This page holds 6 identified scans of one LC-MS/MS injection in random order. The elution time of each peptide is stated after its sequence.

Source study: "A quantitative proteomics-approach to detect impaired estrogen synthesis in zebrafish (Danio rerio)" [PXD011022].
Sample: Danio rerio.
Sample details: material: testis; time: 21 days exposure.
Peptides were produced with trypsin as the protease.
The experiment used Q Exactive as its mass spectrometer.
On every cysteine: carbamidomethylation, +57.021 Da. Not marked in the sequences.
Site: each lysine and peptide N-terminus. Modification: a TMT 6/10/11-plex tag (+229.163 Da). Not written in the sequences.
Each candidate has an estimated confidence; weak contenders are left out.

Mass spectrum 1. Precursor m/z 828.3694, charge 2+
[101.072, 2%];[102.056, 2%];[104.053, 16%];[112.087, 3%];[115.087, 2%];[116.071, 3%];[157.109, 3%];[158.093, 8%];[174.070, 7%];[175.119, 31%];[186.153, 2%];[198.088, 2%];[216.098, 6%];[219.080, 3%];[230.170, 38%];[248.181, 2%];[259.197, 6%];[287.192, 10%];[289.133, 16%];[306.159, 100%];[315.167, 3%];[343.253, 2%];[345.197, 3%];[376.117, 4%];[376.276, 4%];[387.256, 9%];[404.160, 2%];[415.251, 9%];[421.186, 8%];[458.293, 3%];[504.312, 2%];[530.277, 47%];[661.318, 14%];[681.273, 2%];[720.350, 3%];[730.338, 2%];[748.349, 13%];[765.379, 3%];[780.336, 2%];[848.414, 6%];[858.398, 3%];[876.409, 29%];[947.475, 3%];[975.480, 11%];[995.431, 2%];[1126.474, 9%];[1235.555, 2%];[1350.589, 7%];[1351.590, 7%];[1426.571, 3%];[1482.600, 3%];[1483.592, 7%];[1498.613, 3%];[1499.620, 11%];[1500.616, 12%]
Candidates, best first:
1. GQDMSQVMEDMR 99%
Marked peaks: imm Q 101.072; imm E 102.056; imm M 104.053; imm R-NH3 112.087; y1-H2O 157.109; y1-NH3 158.093; y1 175.119; internal-SQ-H2O 198.088; internal-SQ 216.098; internal-MS 219.080; whole tag 230.170; a1 259.197; b1 287.192; y2-NH3 289.133; y2 306.159; internal-SQV 315.167; internal-MED 376.117; a2 387.256; y3-NH3 404.160; b2 415.251; y3 421.186; b3 530.277; b4 661.318; y5 681.273; b5-H2O 730.338; b5 748.349; y6 780.336; a6 848.414; b6-H2O 858.398; b6 876.409; b7 975.480; y8 995.431; y9 1126.474; b9 1235.555; b10 1350.589; b10 13C 1351.590
Eluted at 36.7 min

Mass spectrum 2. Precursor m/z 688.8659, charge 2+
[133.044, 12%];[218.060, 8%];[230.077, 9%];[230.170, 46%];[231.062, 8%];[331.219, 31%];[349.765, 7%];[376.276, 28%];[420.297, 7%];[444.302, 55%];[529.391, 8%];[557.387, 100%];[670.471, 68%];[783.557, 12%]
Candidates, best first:
1. TLLLLCGGDDA 99%
Marked peaks: imm C(cam) 133.044; internal-CG 218.060; internal-GGD 230.077; whole tag 230.170; internal-DD 231.062; b1 331.219; b2 444.302; a3 529.391; b3 557.387; b4 670.471; b5 783.557
Eluted at 75.7 min

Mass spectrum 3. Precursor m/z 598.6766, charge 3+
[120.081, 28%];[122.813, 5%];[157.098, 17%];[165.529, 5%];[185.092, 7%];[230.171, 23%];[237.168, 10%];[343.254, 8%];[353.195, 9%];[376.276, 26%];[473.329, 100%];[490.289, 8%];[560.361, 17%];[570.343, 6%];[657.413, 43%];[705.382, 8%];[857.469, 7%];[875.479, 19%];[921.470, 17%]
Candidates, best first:
1. IM[Oxidation]NTFSVVPSPK 99%
Marked peaks: imm F 120.081; internal-PS-CO 157.098; internal-PS 185.092; whole tag 230.171; y2++ 237.168; b1 343.254; y1 376.276; y2 473.329; b2 490.289; y3 560.361; y4 657.413; b4 705.382; b6-CH4SO 875.479; b6-H2O 921.470
Eluted at 66.0 min

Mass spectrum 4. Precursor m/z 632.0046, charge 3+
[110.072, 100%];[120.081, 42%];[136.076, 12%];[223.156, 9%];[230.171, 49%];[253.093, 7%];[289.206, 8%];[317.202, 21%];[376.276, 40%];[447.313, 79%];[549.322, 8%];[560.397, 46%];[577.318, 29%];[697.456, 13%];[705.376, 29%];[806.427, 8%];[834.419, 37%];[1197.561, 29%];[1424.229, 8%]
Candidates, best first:
1. SPYQEFTDHLAK 99%
Marked peaks: imm H 110.072; imm F 120.081; imm Y 136.076; whole tag 230.171; internal-DH 253.093; a1 289.206; b1 317.202; y1 376.276; y2 447.313; a3 549.322; y3 560.397; b3 577.318; y4 697.456; b4 705.376; a5 806.427; b5 834.419; b8 1197.561
Eluted at 45.9 min

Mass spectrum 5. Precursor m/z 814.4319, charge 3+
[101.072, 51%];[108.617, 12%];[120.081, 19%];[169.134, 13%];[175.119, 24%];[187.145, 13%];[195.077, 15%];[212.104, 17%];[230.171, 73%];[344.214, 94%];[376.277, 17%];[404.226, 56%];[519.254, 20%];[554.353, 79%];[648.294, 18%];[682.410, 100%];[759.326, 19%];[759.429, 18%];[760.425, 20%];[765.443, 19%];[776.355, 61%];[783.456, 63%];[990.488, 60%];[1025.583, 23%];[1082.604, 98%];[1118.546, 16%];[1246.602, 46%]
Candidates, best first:
1. NPLQTLEGIQQTIQEDTQR 99%
Marked peaks: imm Q 101.072; y1 175.119; whole tag 230.171; b1 344.214; y3 404.226; y4 519.254; b3 554.353; y5 648.294; b4 682.410; y6-NH3 759.326; b5-H2O 765.443; y6 776.355; b5 783.456; y8 990.488; b7 1025.583; b8 1082.604; y9 1118.546; y10 1246.602
Eluted at 117.8 min

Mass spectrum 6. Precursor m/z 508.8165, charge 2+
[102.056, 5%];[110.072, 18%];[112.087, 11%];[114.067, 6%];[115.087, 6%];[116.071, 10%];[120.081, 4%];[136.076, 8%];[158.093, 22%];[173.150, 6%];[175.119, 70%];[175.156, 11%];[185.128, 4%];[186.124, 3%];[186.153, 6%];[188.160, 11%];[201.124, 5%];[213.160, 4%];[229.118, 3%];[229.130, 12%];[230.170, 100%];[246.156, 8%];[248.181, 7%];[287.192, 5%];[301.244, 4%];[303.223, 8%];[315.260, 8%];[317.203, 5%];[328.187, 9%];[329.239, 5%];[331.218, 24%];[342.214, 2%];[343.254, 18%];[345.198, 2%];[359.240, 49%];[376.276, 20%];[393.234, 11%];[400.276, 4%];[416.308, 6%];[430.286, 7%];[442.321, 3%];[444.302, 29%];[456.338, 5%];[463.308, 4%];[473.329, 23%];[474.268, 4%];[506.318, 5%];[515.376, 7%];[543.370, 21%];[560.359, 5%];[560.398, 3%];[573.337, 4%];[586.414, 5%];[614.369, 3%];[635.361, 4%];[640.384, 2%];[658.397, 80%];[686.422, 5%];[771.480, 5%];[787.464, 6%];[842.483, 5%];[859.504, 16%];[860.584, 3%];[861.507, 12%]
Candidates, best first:
1. TLVDIAR 99%
Marked peaks: imm R-NH3 112.087; y1-NH3 158.093; y1 175.119; internal-IA 185.128; internal-DI-CO 201.124; internal-LV 213.160; internal-DI 229.118; y2-NH3 229.130; whole tag 230.170; y2 246.156; a1 303.223; internal-LVD 328.187; b1 331.218; y3-NH3 342.214; y3 359.240; a2 416.308; b2 444.302; y4 474.268; a3 515.376; b3 543.370; y5 573.337; b4-H2O 640.384; b4 658.397; y6 686.422; b5 771.480
Eluted at 26.4 min